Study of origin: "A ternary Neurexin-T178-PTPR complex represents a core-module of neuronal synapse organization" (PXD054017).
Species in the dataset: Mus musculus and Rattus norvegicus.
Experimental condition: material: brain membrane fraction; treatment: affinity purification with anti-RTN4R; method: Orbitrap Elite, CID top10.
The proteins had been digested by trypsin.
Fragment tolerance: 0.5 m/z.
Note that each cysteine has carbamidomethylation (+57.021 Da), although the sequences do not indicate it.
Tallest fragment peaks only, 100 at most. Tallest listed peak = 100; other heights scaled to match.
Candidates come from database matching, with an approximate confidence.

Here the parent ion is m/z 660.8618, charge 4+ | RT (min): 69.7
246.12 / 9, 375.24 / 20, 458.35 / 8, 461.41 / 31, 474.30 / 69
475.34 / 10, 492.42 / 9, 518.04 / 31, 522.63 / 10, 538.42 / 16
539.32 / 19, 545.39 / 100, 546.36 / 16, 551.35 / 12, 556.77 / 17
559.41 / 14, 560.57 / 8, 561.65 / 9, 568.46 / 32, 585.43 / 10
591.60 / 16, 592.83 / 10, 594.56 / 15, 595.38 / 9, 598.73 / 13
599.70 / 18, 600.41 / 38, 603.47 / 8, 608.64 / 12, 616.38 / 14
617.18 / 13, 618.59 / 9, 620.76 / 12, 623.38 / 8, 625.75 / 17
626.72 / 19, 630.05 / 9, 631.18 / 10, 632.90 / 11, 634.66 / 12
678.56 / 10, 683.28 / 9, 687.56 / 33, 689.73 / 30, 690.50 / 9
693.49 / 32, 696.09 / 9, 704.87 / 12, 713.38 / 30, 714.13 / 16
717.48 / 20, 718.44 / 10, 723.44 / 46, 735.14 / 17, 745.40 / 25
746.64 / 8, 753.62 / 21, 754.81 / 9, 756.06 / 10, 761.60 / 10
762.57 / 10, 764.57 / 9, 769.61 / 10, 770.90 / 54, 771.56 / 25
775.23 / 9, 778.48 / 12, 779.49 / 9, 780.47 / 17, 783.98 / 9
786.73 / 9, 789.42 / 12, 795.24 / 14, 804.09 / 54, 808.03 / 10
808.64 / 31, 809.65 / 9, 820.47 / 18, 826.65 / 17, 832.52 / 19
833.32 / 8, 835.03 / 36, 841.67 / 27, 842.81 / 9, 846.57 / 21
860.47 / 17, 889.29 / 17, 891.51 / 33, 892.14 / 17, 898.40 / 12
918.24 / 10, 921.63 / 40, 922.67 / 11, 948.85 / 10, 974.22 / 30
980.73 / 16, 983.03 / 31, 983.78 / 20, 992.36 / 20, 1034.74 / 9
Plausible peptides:
* TAVKPTPIILTDQGMDLTSLAVEAR [confident]
PTMs: none; Molecular formula: C115H198N30O38S; Monoisotopic mass: 2639.4204 Da; Cleavages seen: 14 of 24; Residues whose order the peaks leave open: T1-I8, Q13-M15, A24-R25
Marked peaks: 246.12 = y(2), 375.24 = y(3), 461.41 = b(9)^2+, 474.30 = y(4), 475.34 = y(4) 13C, 518.04 = b(10)^2+, 545.39 = y(5), 546.36 = y(5) 13C, 568.46 = b(11)^2+, 696.09 = y(13)^2+, 745.40 = y(7), 753.62 = y(14)^2+, 783.98 = b(15)^2+, 804.09 = y(15)^2+, 808.64 = b(8), 809.65 = b(8) 13C, 841.67 = b(16)^2+, 846.57 = y(8), 860.47 = y(16)^2+, 921.63 = b(9), 922.67 = b(9) 13C, 948.85 = b(18)^2+, 983.03 = b(19)-H2O^2+, 992.36 = b(19)^2+, 1034.74 = b(10)